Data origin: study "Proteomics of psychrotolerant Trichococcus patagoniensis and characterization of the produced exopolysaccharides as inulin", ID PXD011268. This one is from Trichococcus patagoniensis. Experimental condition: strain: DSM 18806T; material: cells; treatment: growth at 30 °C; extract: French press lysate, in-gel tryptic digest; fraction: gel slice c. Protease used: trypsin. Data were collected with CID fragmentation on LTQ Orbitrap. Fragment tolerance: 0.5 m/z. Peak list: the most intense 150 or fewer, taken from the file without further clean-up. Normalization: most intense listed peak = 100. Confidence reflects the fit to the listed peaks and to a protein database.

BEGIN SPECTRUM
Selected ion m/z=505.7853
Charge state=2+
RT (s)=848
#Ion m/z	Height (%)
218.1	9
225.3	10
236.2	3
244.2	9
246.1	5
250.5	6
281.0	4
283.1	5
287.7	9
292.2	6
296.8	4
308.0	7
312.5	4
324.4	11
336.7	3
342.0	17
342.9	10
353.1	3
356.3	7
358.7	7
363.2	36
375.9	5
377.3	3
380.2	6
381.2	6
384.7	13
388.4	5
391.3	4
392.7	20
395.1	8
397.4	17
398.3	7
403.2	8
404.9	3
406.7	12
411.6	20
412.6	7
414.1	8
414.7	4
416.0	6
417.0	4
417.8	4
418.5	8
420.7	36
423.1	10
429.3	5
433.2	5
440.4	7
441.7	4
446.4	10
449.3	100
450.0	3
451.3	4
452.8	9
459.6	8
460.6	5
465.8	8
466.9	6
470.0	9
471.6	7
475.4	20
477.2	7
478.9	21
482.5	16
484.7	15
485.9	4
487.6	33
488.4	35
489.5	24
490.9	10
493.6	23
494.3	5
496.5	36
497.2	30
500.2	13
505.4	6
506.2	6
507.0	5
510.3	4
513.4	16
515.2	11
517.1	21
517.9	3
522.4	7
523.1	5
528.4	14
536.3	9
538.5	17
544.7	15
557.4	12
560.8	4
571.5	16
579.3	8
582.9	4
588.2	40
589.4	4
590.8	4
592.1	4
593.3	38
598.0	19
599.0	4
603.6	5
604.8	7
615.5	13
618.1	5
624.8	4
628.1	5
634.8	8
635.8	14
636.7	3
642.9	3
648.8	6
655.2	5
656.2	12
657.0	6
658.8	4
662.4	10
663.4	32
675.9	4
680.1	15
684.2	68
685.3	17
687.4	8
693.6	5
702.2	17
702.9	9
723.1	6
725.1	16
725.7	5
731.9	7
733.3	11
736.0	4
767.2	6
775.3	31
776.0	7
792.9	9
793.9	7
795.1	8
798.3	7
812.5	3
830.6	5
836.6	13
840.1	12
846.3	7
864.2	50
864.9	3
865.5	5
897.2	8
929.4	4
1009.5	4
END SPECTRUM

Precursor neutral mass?
(m/z − 1.00728) × 2 = 1009.556 Da.

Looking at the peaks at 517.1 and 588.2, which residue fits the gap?
The gap equals 71.1 and corresponds to alanine (A), which has a residue mass of 71.0.

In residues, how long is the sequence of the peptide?
10 residues.

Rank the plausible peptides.
IGDHAVSIAK, probability 0.99

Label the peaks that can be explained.
y2 218.1; y7++ 363.2; b4-H2O 404.9; y8++ 420.7; b4 423.1; y9++ 449.3; precursor-H2O++ 496.5; y5-NH3 500.2; y5 517.1; y5 isotope 517.9; y6 588.2; y6 isotope 589.4; b6 593.3; b7 680.1; y7 725.1; b9-H2O 846.3; b9 864.2; y9 897.2

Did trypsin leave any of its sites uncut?
None were missed.

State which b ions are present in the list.
b4, b6, b7 and b9.

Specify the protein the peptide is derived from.
Phosphate-specific transport system accessory protein PhoU (C8U37_106143, A0A2T5IMG2), residues 93 to 102.